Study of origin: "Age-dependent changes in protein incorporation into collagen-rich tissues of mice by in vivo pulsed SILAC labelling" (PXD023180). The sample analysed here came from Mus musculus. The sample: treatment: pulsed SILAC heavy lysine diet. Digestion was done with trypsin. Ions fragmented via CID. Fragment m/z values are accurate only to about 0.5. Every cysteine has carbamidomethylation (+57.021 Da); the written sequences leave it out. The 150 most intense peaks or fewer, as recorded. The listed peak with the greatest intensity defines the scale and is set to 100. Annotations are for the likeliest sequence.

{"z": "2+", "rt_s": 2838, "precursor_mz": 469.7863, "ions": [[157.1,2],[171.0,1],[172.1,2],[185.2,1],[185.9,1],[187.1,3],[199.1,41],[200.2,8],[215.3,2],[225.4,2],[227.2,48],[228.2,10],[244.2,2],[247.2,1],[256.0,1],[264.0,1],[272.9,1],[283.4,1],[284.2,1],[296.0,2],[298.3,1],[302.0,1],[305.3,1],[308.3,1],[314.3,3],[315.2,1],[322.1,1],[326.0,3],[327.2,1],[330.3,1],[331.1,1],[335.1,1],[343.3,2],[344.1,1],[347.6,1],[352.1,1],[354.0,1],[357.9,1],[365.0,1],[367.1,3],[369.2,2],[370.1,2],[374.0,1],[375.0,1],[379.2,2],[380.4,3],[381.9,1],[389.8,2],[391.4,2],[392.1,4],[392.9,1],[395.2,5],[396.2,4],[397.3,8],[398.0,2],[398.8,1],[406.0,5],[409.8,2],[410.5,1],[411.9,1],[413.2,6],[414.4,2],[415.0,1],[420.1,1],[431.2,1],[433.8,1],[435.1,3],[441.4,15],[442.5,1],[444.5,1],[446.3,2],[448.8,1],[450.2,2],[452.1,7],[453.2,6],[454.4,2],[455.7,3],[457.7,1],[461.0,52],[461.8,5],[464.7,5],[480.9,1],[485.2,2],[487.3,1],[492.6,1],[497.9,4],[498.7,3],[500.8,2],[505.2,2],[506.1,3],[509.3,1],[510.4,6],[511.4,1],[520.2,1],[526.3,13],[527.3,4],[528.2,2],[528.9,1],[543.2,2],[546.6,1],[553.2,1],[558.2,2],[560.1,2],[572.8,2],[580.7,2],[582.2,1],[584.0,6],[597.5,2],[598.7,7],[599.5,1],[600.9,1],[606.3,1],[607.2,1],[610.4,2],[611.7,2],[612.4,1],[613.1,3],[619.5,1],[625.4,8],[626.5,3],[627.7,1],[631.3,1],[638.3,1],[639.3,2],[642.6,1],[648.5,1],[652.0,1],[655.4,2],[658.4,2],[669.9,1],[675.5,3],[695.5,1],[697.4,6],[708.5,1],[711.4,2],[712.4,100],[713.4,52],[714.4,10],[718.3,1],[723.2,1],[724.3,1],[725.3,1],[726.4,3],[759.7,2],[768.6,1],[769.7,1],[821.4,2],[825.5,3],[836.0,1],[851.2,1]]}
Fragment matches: 199.1 is a2; 227.2 is b2; 314.3 is b3; 395.2 is b4-H2O; 413.2 is b4; 414.4 is b4 M+1; 461.0 is p-H2O++; 510.4 is b5; 511.4 is b5 M+1; 526.3 is y4; 527.3 is y4 M+1; 625.4 is y5; 626.5 is y5 M+1; 639.3 is b6-H2O; 712.4 is y6; 713.4 is y6 M+1; 825.5 is y7
Peptide matches: {"LLSVPFEK[Label:13C(6)]": "98%"}
Modified residues: a heavy SILAC label on K8
Elemental formula: C39[13C]6H73N9O12
Monoisotopic mass: 937.5580 Da
Share of listed intensity explained: 54%
Cleavages seen: 5 of 7
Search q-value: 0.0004
Source protein: 6-phosphogluconolactonase (Pgls, Q9CQ60)
Protein positions: 246-253
Organism: Mus musculus
Observed mass: 937.558 Da